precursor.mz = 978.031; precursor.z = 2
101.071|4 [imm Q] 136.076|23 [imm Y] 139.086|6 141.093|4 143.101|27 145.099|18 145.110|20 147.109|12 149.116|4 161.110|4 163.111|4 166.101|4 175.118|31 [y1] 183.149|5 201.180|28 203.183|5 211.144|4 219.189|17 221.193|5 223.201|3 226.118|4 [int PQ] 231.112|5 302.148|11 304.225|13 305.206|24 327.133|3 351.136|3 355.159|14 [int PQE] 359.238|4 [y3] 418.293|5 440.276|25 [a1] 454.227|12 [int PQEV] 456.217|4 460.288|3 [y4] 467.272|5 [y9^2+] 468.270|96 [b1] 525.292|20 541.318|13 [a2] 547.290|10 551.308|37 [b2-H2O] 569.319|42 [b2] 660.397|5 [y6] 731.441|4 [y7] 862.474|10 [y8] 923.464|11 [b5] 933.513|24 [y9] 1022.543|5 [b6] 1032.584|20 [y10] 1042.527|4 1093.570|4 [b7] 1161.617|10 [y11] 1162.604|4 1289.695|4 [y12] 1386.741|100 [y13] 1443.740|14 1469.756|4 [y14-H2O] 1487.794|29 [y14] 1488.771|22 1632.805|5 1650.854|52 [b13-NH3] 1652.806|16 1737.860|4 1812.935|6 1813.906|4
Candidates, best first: {"[+304.2054]-YTPQEVAMATVTALR": "very strong, 99%"}
Modified residues: an iTRAQ 8-plex tag on the N-terminus
Source protein: Fructose-bisphosphate aldolase (A0A161BXA8)
Residues: 244-258
Species: Ctenopharyngodon idella

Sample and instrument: Cleavage enzyme: trypsin. The instrument used was Q Exactive.